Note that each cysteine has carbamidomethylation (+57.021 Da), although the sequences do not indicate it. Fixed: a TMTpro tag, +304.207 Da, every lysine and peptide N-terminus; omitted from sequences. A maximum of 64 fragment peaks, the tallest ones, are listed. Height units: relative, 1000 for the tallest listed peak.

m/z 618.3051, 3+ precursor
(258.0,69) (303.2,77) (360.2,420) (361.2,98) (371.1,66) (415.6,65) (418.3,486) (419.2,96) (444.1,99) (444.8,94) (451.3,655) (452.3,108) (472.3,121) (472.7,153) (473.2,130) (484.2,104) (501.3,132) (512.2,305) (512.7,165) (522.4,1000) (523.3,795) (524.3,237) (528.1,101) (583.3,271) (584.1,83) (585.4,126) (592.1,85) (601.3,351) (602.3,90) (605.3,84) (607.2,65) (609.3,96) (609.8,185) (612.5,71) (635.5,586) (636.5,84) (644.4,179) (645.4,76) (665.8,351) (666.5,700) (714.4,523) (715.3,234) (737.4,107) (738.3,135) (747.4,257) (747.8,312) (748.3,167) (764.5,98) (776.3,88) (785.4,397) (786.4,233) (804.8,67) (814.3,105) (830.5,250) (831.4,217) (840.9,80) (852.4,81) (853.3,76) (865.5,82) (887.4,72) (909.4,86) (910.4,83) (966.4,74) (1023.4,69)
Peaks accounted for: 303.2: y3, 360.2: y4, 361.2: y4 isotope, 418.3: b1, 419.2: b1 isotope, 501.3: b8++, 512.2: y11++, 523.3: y5, 524.3: y5 isotope, 605.3: y13++ or y6-NH3, 612.5: p-H2O+++, 644.4: b3, 645.4: b3 isotope, 665.8: b11++, 737.4: y7, 747.8: b12++, 830.5: b5, 852.4: y8, 887.4: b6, 909.4: y9, 966.4: y10, 1023.4: y11
First choice: LPEGEGGGDDVYGGAR
Certainty: 0.99
Close rivals: none in contention
Modified residues: only the fixed ones
Chemical formula: C72[13C]7H122N20[15N]2O29
Precursor mass error: +0.6 ppm
Backbone bonds with an ion: 10 of 15
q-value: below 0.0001
Protein match: Membrane protein (KY5_3837, A0A291QBM4)
Taxon: Streptomyces formicae

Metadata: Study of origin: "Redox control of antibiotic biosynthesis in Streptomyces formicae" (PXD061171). Sample from Streptomyces formicae. Sample details: material: whole-cell biomass; medium: SFM agar; time: 5 days growth. The proteins had been digested by trypsin. Acquired on Orbitrap Eclipse with CID. Fragment masses are of low resolution, good to about 0.5 m/z.